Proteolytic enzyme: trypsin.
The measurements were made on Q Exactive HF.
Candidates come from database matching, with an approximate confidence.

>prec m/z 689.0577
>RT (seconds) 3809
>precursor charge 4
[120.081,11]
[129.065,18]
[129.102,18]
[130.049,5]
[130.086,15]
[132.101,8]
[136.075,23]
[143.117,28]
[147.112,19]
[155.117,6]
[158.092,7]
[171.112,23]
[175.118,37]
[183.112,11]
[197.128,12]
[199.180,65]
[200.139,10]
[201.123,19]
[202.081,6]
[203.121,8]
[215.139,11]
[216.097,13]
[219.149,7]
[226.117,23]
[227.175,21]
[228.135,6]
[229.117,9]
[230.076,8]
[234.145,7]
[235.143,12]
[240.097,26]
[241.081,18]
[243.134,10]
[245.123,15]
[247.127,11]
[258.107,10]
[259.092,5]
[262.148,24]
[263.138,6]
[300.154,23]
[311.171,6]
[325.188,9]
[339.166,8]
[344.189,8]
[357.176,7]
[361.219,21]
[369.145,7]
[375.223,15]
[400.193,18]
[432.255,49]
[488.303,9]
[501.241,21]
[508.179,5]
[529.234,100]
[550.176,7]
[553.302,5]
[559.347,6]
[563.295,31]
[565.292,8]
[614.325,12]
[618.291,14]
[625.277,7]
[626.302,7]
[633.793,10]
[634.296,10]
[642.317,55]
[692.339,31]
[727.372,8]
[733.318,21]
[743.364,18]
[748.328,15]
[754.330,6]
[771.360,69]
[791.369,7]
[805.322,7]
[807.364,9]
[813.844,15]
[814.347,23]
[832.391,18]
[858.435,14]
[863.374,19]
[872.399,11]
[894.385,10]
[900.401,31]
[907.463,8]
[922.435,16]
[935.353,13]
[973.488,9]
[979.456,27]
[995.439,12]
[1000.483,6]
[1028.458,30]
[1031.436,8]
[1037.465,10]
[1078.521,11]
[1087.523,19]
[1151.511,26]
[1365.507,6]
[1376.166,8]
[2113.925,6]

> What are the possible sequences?
RENELEEQVMNDRDTSDEMAVSR
Assignment confidence: very strong

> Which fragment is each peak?
158.092 (y1-NH3), 175.118 (y1), 245.123 (y2-NH3), 262.148 (y2), 339.166 (internal-NEL-H2O), 344.189 (y3-NH3), 357.176 (internal-NEL), 361.219 (y3), 400.193 (b3), 432.255 (y4), 501.241 (a4), 529.234 (b4), 563.295 (y5), 614.325 (a5), 625.277 (y11-NH3++), 633.793 (y11++), 634.296 (y11++ 13C), 642.317 (b5), 692.339 (y6), 743.364 (a6), 748.328 (y13++), 754.330 (b6-NH3), 771.360 (b6), 805.322 (y14-NH3++), 807.364 (y7), 813.844 (y14++), 814.347 (y14++ 13C), 863.374 (y15++), 894.385 (y8), 900.401 (b7), 995.439 (y9), 1028.458 (b8), 1031.436 (b17++)

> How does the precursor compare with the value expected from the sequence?
Calculation gives m/z 689.0580, hence an error of -0.4 ppm.